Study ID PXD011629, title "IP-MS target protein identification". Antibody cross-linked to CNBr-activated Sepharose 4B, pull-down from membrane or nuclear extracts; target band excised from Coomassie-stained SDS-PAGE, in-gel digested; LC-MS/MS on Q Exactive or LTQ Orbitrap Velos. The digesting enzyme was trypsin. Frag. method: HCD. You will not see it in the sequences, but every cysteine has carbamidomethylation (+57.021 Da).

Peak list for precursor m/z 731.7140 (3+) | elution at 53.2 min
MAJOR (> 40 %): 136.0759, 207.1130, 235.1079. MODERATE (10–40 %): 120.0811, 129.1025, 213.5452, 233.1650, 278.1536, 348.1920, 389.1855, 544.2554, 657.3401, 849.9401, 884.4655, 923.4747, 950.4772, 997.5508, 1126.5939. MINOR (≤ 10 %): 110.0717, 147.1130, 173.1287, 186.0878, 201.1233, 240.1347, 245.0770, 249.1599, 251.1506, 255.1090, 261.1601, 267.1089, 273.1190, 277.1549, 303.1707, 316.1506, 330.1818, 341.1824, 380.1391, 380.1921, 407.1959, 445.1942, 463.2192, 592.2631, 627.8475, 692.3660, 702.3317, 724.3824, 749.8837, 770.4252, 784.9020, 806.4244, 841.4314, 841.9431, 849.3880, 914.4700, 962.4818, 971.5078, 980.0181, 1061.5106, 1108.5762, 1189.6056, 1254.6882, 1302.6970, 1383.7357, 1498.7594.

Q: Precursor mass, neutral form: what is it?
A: Result 2192.120 Da; calc: (m/z − 1.00728) × 3.

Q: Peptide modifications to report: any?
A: No reportable modification.

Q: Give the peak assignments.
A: y(1) +K at 147.11 | y(2) +M at 278.15 | y(3) +E at 407.20 | y(4) +H at 544.26 | y(5) +L at 657.34 | y(6) +I at 770.43 | y(7) +N at 884.47 | y(8) +L at 997.55 | y(9) +E at 1126.59 | y(10) +K at 1254.69 | y(10)(2+) at 627.85 | y(11) +E at 1383.74 | y(11)(2+) at 692.37 | y(12) +D at 1498.76 | y(12)(2+) at 749.88 | y(13)(2+) +I at 806.42 | y(14)(2+) +S at 849.94 | y(15)(2+) +F at 923.47 | y(16)(2+) +I at 980.02 | b(2) +AY at 235.11 | b(3) +I at 348.19 | y(1)-18 at 129.10 | y(3)-18 at 389.19 | y(9)-18 at 1108.58 | y(14)-17(2+) at 841.43 | y(15)-18(2+) at 914.47 | y(16)-17(2+) at 971.51 | b(3)-18 at 330.18 | a(2) at 207.11 | internal-SI-28 at 173.13 | internal-SI at 201.12 | internal-IF-28 at 233.17 | internal-DE at 245.08 | internal-YI-28 at 249.16 | internal-LH at 251.15 | internal-IF at 261.16 | internal-HE at 267.11 | internal-YI at 277.15 | internal-SID at 316.15 | internal-LHE at 380.19 | internal-SIDE at 445.19 | internal-FSID at 463.22 | imm. H at 110.07 | imm. F at 120.08 | imm. Y at 136.08

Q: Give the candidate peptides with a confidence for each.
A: AYIFSIDEKELNILHEMK (near certain)

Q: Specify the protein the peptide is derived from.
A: Integrin alpha-4 (ITGA4, P13612, Homo sapiens), residues 281 to 298.

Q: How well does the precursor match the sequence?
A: That is an error of +0.7 ppm, since the calculated m/z is 731.7135.

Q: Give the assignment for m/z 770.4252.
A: m/z 770.4252 is identified as y(6), representing the last 6 residues (ILHEMK), charge 1+.

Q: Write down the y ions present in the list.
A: y1, y2, y3, y4, y5, y6, y7, y8, y9, y10, y11, y12, y13, y14, y15 and y16.